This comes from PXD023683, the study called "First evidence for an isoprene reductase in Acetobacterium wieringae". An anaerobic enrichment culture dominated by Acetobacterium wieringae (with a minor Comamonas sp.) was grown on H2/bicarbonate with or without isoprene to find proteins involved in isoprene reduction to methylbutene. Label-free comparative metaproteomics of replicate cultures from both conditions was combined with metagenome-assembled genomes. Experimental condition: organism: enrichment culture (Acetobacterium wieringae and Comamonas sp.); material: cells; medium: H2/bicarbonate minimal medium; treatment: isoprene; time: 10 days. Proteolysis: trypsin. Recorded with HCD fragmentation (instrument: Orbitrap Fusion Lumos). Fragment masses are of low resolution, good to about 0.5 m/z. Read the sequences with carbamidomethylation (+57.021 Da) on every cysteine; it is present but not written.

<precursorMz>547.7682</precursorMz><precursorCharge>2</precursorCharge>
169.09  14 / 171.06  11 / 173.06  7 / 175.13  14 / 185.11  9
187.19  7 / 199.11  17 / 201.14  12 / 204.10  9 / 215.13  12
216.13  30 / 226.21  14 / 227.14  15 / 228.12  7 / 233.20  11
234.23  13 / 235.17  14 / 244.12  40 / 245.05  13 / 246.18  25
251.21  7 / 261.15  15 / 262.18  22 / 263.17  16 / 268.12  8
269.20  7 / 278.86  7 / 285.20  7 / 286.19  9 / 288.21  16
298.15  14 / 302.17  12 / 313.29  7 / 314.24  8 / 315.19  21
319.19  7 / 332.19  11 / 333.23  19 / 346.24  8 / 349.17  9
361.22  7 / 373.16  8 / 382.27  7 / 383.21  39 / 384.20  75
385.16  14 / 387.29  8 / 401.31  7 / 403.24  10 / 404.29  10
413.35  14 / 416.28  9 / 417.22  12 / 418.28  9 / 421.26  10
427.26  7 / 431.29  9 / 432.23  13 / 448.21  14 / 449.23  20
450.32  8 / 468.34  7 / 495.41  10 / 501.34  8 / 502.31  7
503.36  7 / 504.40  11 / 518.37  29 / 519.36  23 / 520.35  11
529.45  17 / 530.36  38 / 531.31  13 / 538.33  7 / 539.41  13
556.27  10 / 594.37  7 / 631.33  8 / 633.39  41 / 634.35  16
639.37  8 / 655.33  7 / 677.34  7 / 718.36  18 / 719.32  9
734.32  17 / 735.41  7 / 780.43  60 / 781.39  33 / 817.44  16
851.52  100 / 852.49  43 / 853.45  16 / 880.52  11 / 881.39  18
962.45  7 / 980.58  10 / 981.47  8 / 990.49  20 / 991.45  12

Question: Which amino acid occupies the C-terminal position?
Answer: Arginine, R.

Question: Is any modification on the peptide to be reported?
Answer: None to report.

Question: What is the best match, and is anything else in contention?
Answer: NEAFDMVIR
Certainty: confident

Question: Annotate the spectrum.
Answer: 175.13 = y1, 216.13 = a2, 226.21 = b2-H2O, 227.14 = b2-NH3, 244.12 = b2, 288.21 = y2, 298.15 = b3-NH3, 315.19 = b3, 387.29 = y3, 501.34 = y4-NH3, 518.37 = y4, 633.39 = y5, 634.35 = y5 M+1, 780.43 = y6, 781.39 = y6 M+1, 851.52 = y7, 852.49 = y7 M+1, 962.45 = y8-H2O, 980.58 = y8

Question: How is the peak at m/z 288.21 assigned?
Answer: m/z 288.21 is assigned as y2, that is, the last 2 residues (IR), charge 1+.

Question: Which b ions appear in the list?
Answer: b2 and b3.

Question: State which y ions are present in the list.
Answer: y1, y2, y3, y4, y5, y6, y7 and y8.